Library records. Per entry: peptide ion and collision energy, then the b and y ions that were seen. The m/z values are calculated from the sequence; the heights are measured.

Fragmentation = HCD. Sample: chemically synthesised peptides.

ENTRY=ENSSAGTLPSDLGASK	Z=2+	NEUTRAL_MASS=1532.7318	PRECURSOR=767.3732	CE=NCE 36
# m/z | Relative intensity | assignment
147.113 | 30 | y1
234.145 | 90 | y2
244.093 | 120 | b2
305.182 | 50 | y3
331.125 | 40 | b3
362.203 | 230 | y4
387.703 | 20 | y8++
475.287 | 260 | y5
590.314 | 110 | y6
677.346 | 60 | y7
774.399 | 999 | y8
887.483 | 170 | y9
988.531 | 70 | y10
1045.552 | 240 | y11
1116.589 | 90 | y12
1203.622 | 50 | y13
1290.654 | 20 | y14

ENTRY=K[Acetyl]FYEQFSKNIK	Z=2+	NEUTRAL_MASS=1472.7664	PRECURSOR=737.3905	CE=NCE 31
# m/z | Relative intensity | assignment
147.113 | 500 | y1
260.197 | 180 | y2
318.181 | 689 | b2
374.240 | 340 | y3
481.245 | 320 | b3
589.367 | 340 | y5
652.338 | 100 | y10++
736.435 | 420 | y6
864.494 | 110 | y7
993.536 | 410 | y8
1156.600 | 999 | y9
1214.584 | 180 | b9

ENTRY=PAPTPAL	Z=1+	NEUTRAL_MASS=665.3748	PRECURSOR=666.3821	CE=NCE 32
# m/z | Relative intensity | assignment
169.097 | 310 | b2
203.139 | 20 | y2
266.150 | 70 | b3
300.192 | 999 | y3
367.198 | 370 | b4
401.239 | 70 | y4
464.250 | 20 | b5
498.292 | 370 | y5
535.287 | 40 | b6
569.329 | 90 | y6

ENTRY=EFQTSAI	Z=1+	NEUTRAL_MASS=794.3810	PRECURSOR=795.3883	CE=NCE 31
# m/z | Relative intensity | assignment
132.102 | 106 | y1
203.139 | 319 | y2
277.118 | 468 | b2
290.171 | 128 | y3
405.177 | 999 | b3
506.225 | 298 | b4
519.277 | 149 | y5
593.257 | 149 | b5
664.294 | 106 | b6

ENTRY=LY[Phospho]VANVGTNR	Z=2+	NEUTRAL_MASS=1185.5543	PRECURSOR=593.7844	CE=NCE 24
# m/z | Relative intensity | assignment
175.119 | 40 | y1
289.162 | 60 | y2
357.121 | 969 | b2
390.210 | 80 | y3
447.231 | 999 | y4
456.189 | 500 | b3
527.227 | 320 | b4
537.242 | 60 | y9++
546.299 | 300 | y5
641.269 | 200 | b5
660.342 | 519 | y6
731.379 | 699 | y7
740.338 | 330 | b6
797.359 | 20 | b7
830.448 | 999 | y8
1073.478 | 190 | y9

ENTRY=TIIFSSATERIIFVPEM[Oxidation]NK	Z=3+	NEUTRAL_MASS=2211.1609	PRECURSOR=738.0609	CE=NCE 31
# m/z | Relative intensity | assignment
147.113 | 60 | y1
215.139 | 999 | b2
261.156 | 180 | y2
317.647 | 40 | y5++
328.223 | 240 | b3
408.191 | 120 | y3
475.292 | 20 | b4
537.234 | 30 | y4
553.799 | 30 | y9++
610.338 | 10 | b11++
631.850 | 20 | y10++
634.286 | 899 | y5
696.371 | 30 | y11++
733.355 | 100 | y6
746.895 | 60 | y12++
782.414 | 50 | y13++
825.930 | 120 | y14++
869.446 | 450 | y15++
880.423 | 130 | y7
942.980 | 500 | y16++
993.507 | 40 | y8
999.522 | 519 | y17++
1106.591 | 50 | y9
1219.668 | 40 | b11

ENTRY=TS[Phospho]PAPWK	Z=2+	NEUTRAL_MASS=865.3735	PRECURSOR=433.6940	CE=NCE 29
# m/z | Relative intensity | assignment
147.113 | 370 | y1
269.053 | 310 | b2
299.671 | 160 | y5++
333.192 | 150 | y2
430.245 | 999 | y3
437.143 | 30 | b4
501.282 | 519 | y4
598.335 | 579 | y5
765.333 | 30 | y6

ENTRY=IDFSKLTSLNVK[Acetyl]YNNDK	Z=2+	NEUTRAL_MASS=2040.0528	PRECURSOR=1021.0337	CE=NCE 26
# m/z | Relative intensity | assignment
229.118 | 70 | b2
262.140 | 80 | y2
376.187 | 220 | b3
463.219 | 230 | b4
490.226 | 420 | y4
591.314 | 230 | b5
653.289 | 529 | y5
704.398 | 619 | b6
789.928 | 210 | y13++
805.445 | 310 | b7
823.394 | 589 | y6
833.446 | 310 | y14++
890.467 | 60 | b15++
892.477 | 80 | b8
906.978 | 929 | y15++
922.463 | 220 | y7
947.981 | 90 | b16++
964.492 | 150 | y16++
1005.562 | 270 | b9
1036.506 | 569 | y8
1119.604 | 90 | b10
1149.590 | 400 | y9
1218.673 | 230 | b11
1236.622 | 849 | y10
1337.670 | 999 | y11
1388.778 | 220 | b12
1450.754 | 739 | y12
1551.842 | 70 | b13